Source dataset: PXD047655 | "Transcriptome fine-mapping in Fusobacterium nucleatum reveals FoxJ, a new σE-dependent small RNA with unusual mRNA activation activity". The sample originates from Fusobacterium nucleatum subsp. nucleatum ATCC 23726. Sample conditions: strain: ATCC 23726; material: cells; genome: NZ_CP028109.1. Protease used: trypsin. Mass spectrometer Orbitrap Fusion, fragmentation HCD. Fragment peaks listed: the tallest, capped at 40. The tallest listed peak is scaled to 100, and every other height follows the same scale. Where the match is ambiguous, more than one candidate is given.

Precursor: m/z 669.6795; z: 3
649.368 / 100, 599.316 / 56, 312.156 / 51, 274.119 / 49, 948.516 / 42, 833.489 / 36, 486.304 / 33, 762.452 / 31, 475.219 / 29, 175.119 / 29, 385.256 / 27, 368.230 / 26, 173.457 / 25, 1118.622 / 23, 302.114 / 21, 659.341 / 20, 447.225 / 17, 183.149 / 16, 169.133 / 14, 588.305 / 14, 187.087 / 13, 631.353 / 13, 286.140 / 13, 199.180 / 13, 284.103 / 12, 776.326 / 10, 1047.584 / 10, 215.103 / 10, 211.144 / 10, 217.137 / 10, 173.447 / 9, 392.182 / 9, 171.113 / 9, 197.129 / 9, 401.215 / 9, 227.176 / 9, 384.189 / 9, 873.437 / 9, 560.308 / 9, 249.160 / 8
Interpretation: DWPVDYIAVDAIYTPIR [99%]
PTMs: none
Molecular formula: C95H139N21O27
Error: +0.9 ppm
Intensity explained: 77%
Backbone bonds with an ion: 11 of 16
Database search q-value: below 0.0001
From protein: DNA-directed RNA polymerase subunit alpha (rpoA, Q8RE44)
Protein positions: 160-176
Organism: Fusobacterium nucleatum
Fragment matches:
649.368 / 100 "y5", 599.316 / 56 "?", 312.156 / 51 "int PVD", 274.119 / 49 "a2", 948.516 / 42 "y8", 833.489 / 36 "y7", 486.304 / 33 "y4", 762.452 / 31 "y6", 475.219 / 29 "int PVDY", 175.119 / 29 "y1", 385.256 / 27 "y3", 368.230 / 26 "y3-NH3", 173.457 / 25 "?", 1118.622 / 23 "y10", 302.114 / 21 "b2", 659.341 / 20 "int PVDYIA", 447.225 / 17 "?", 183.149 / 16 "int PI-CO", 169.133 / 14 "int PV-CO", 588.305 / 14 "int PVDYI", 187.087 / 13 "?", 631.353 / 13 "y5-H2O", 286.140 / 13 "int AVD", 199.180 / 13 "?", 284.103 / 12 "b2-H2O", 776.326 / 10 "b6", 1047.584 / 10 "y9", 215.103 / 10 "int VD", 211.144 / 10 "int PI", 217.137 / 10 "?", 173.447 / 9 "?", 392.182 / 9 "int DYI", 171.113 / 9 "int AV", 197.129 / 9 "int PV", 401.215 / 9 "?", 227.176 / 9 "?", 384.189 / 9 "?", 873.437 / 9 "?", 560.308 / 9 "?", 249.160 / 8 "?"